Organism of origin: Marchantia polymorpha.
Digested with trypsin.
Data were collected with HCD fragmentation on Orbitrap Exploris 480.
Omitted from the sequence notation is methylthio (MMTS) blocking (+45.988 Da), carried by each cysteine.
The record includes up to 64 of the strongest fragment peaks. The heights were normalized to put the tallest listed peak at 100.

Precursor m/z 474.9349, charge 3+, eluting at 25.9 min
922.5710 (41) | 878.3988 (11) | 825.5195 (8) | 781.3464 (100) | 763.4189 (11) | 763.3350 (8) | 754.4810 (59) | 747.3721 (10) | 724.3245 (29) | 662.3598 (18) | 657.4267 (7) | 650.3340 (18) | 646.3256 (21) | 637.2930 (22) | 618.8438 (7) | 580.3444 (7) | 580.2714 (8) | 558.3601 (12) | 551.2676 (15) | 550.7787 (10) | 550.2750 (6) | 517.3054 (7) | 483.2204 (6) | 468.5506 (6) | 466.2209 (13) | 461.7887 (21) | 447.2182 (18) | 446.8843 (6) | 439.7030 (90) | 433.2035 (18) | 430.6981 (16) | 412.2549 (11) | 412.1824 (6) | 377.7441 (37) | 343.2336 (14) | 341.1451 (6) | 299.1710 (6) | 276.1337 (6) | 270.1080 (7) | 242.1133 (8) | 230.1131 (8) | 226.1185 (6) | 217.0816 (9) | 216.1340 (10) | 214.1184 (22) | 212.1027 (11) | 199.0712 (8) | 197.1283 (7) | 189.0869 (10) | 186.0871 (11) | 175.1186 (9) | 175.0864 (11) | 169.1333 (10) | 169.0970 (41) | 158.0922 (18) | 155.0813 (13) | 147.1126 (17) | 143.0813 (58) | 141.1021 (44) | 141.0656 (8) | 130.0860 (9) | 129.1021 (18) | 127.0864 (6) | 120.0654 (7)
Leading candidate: AAAASEPAPVSKPVK [99%]
Modifications: none | Chemical formula: C63H107N17O20 | Theoretical neutral mass: 1421.7878 Da | Intensity explained: 35% | Cleavages seen: 9 of 14 | Protein match: ADP,ATP carrier protein (AXG93_3491s1200, A0A176VMV4) | Position in protein: 125-139 | Measured neutral mass: 1421.783 Da | Peptide ends: one end was not made by the enzyme
Ion assignments: y7 = 754.4810, b2 = 143.0813, y9 = 922.5710, y7^2+ = 377.7441, b3 = 214.1184, y9^2+ = 461.7887, y1-H2O = 129.1021, y1 = 147.1126, y3 = 343.2336, y5 = 558.3601, int PVSK = 412.2549, int AAS-H2O = 212.1027, y1-NH3 = 130.0860, y8 = 825.5195, int AAS = 230.1131, b7-H2O = 580.2714, int PAPVSK = 580.3444, y6 = 657.4267, y10-H2O^2+ = 517.3054, b6-H2O = 483.2204